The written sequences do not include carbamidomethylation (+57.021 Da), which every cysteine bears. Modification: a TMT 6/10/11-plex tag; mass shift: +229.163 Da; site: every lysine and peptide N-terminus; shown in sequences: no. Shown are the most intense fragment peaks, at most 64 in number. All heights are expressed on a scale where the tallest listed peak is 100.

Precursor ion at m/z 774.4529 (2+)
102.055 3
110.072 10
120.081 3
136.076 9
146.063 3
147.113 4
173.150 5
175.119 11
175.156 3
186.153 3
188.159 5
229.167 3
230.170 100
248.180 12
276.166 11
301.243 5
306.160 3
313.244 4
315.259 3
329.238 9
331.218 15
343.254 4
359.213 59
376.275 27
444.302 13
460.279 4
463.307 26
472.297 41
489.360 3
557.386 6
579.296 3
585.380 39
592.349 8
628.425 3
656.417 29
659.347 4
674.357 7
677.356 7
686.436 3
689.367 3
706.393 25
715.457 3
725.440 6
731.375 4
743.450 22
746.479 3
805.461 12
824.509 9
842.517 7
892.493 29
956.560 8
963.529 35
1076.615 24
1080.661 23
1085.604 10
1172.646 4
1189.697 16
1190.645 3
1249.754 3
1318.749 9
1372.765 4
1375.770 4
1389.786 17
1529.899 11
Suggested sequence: EILASVNESK - very high
Theoretical neutral mass: 1546.8972 Da; Bond coverage: 9 of 9; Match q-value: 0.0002; Neutral mass: 1546.891 Da; Order taken from the database: none
Interpreted peaks:
m/z 102.055: Imm-E
m/z 230.170: cleaved tag
m/z 331.218: a1
m/z 359.213: b1
m/z 376.275: y1
m/z 444.302: a2
m/z 463.307: y2
m/z 472.297: b2
m/z 557.386: a3
m/z 585.380: b3
m/z 592.349: y3
m/z 628.425: a4
m/z 656.417: b4
m/z 689.367: y4-NH3
m/z 706.393: y4
m/z 715.457: a5
m/z 725.440: b5-H2O
m/z 743.450: b5
m/z 805.461: y5
m/z 824.509: b6-H2O
m/z 842.517: b6
m/z 892.493: y6
m/z 956.560: b7
m/z 963.529: y7
m/z 1076.615: y8
m/z 1085.604: b8
m/z 1189.697: y9

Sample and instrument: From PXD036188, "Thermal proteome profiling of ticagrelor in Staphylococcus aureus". The analysed material came from Staphylococcus aureus. The sample: tmt mix: ticagrelor doses and temperatures (2D thermal proteome profiling). Protease used: trypsin. For these measurements the instrument was Q Exactive.